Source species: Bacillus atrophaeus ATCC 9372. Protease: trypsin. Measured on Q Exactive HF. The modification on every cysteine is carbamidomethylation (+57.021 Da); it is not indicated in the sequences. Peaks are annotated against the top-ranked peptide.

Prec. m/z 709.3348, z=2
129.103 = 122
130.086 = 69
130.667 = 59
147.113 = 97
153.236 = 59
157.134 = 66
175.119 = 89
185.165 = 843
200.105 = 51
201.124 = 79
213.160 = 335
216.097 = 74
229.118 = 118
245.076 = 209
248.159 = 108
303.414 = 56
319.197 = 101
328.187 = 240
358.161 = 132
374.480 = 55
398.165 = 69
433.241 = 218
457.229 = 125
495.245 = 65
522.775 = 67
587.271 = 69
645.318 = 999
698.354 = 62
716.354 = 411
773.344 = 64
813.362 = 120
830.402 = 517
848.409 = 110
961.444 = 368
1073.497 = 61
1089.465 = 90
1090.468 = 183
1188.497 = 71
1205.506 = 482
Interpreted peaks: 147.113 -> y1 +K | 248.159 -> y2 +T | 319.197 -> y3 +A | 433.241 -> y4 +N | 645.318 -> y6 +PD | 716.354 -> y7 +A | 830.402 -> y8 +N | 961.444 -> y9 +M | 1090.468 -> y10 +E | 1205.506 -> y11 +D | 213.160 -> b2 +VL | 328.187 -> b3 +D | 457.229 -> b4 +E | 773.344 -> b7 +MNA | 129.103 -> y1-H2O | 130.086 -> y1-NH3 | 698.354 -> y7-H2O | 813.362 -> y8-NH3 | 1188.497 -> y11-NH3 | 185.165 -> a2 | 201.124 -> int. LD-CO | 229.118 -> int. LD | 245.076 -> int. DE | 358.161 -> int. LDE | 398.165 -> int. NAPD
Peptide matches:
1. VLDEMNAPDNATK | 99%
Modified residues: none | Formula: C58H96N16O23S | Calculated mass: 1416.6555 Da | Error: -0.3 ppm | Matched intensity: 86% | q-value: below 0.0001 | Protein match: DUF1002 domain-containing protein (BATR1942_09960, A0ABN3ZA12) | Protein's organism: Bacillus atrophaeus | Residues whose order the peaks leave open: V1-L2, P8-D9